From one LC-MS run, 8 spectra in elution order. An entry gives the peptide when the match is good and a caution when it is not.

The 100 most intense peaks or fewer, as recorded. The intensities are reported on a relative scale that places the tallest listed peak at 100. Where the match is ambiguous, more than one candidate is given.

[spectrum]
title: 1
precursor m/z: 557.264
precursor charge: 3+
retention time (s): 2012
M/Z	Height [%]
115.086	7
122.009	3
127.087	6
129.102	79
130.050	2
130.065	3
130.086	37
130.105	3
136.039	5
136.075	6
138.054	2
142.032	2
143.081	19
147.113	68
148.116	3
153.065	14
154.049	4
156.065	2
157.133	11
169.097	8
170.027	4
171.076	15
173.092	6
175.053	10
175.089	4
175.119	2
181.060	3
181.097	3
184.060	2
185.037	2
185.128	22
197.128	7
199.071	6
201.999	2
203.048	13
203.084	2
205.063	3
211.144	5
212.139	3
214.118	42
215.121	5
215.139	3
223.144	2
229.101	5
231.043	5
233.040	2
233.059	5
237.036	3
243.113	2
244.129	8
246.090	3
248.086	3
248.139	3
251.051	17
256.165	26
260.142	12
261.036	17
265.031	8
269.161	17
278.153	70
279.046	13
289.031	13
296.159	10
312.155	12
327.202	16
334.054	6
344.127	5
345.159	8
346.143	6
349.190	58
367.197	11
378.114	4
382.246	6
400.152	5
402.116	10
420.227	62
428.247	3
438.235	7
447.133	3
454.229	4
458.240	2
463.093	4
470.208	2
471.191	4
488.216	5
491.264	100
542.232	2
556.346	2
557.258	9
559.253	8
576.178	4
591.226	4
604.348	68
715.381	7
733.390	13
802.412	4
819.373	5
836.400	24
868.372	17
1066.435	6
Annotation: no ion series assigned
Hits: unidentified

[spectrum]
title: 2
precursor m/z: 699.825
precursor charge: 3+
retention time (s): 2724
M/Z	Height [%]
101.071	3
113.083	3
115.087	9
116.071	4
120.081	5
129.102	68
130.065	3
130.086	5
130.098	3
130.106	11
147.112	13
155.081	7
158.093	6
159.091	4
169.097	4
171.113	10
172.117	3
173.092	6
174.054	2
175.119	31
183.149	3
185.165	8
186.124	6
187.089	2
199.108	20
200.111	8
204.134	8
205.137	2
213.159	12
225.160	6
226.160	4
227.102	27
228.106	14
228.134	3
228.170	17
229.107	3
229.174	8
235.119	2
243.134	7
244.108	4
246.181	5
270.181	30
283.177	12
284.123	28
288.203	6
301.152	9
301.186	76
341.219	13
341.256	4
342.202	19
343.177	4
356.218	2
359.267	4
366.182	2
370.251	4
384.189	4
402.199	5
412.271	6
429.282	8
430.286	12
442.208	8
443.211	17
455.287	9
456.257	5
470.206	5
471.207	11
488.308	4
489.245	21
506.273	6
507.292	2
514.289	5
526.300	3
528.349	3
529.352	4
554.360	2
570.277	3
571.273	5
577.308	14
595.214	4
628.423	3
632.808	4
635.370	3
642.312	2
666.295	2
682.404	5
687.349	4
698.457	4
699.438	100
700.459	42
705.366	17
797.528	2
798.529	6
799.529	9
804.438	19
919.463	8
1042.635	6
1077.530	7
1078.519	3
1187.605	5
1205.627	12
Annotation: no ion series assigned
Hits: no reliable match

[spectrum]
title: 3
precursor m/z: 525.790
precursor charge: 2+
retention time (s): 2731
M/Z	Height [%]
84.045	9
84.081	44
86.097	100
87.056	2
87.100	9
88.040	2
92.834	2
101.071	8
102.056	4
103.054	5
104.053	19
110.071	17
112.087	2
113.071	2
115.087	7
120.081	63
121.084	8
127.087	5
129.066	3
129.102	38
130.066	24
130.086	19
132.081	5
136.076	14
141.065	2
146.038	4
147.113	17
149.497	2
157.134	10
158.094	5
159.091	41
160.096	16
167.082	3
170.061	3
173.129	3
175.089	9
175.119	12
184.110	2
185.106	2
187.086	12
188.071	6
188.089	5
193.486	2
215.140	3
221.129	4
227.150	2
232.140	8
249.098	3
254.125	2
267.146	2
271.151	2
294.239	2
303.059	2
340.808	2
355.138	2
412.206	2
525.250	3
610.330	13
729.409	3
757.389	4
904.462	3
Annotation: 84.045 [imm(E-H2O)] | 84.081 [imm(K-NH3)] | 86.097 [imm(L/I)] | 87.056 [imm(N)] | 87.100 [imm(L/I) isotope] | 102.056 [imm(E)] | 112.087 [imm(R-NH3)] | 120.081 [imm(F)] | 121.084 [imm(F) isotope] | 129.102 [y_1-H2O] | 130.086 [y_1-NH3] | 147.113 [y_1] | 232.140 [b_4-H2O^2+] | 254.125 [b_2-NH3] | 271.151 [b_2] | 610.330 [b_5] | 904.462 [b_7]
Hits:
1. RNPIEFFK 55%

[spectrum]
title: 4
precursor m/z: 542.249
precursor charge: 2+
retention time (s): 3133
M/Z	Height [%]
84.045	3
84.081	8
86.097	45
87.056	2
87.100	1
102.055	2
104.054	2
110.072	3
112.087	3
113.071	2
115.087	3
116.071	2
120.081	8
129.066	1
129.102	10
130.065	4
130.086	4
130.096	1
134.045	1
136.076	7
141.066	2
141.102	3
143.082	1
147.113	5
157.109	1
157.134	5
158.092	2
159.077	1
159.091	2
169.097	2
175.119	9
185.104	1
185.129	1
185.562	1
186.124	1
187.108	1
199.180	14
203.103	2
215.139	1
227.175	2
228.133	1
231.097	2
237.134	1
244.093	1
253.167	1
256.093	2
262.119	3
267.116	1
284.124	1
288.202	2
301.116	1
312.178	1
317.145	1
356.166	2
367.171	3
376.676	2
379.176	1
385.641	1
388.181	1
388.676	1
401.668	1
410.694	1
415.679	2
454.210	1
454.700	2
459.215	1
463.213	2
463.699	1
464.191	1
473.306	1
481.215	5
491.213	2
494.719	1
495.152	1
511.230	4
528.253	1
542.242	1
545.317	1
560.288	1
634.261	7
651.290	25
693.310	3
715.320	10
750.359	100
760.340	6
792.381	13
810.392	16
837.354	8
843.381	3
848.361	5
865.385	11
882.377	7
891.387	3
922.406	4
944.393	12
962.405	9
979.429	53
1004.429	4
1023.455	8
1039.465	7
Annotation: no ion series assigned
Hits: unidentified

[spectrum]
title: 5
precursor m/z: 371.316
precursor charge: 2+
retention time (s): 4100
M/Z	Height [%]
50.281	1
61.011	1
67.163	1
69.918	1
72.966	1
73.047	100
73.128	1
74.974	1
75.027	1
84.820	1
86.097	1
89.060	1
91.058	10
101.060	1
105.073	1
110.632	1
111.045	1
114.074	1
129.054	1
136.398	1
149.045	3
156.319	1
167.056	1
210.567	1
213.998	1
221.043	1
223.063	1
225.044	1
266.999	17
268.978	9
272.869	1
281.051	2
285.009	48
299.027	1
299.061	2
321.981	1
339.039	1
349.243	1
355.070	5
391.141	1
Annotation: no ion series assigned
Hits: unidentified

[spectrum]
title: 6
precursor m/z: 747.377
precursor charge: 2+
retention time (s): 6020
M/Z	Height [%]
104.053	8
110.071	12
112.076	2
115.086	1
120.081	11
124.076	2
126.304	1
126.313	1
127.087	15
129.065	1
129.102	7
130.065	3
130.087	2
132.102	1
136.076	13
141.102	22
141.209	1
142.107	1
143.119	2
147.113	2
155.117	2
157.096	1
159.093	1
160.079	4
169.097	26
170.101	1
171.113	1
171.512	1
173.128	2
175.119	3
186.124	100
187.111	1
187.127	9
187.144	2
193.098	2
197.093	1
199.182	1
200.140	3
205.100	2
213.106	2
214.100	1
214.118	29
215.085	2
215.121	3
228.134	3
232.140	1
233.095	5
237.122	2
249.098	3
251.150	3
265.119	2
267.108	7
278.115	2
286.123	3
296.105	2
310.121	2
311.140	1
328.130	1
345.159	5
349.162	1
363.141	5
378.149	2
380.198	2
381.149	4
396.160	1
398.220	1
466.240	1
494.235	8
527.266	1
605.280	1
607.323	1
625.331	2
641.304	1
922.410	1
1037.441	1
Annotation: no ion series assigned
Hits: no confident match

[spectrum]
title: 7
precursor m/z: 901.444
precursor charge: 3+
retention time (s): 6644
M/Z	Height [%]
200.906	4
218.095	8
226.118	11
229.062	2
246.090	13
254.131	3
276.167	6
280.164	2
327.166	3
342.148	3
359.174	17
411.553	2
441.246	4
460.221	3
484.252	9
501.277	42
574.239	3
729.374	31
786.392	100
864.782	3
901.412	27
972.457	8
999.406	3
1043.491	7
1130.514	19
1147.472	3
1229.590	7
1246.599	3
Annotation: no ion series assigned
Hits: none found

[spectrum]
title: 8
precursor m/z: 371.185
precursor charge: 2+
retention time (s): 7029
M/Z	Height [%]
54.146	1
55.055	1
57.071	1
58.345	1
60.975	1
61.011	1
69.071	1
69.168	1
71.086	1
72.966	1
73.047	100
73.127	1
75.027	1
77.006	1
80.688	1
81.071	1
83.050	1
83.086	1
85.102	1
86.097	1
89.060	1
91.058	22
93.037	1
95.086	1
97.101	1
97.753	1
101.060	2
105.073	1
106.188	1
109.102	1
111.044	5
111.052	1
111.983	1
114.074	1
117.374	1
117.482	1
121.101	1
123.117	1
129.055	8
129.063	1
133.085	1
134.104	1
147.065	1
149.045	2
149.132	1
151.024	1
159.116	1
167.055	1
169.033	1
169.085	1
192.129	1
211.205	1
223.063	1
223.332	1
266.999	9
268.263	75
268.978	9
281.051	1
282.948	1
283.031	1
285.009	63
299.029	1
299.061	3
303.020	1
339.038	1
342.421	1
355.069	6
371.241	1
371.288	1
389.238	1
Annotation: no ion series assigned
Hits: unknown

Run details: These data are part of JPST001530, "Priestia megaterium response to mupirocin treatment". Organism(s): Priestia megaterium NBRC 15308 = ATCC 14581. The study examines the expression of two isoleucyl-tRNA synthetase genes (ileS1, constitutive; ileS2, stress-induced and conferring mupirocin resistance) in Priestia megaterium. Cells were grown under control conditions and with mupirocin, and their proteomes were analysed. Proteomic analysis of Priestia megaterium cells on a Q Exactive mass spectrometer. Conditions of this sample: strain: NBRC 15308 (ATCC 14581). For digestion, trypsin was used. Spectrometer: Q Exactive.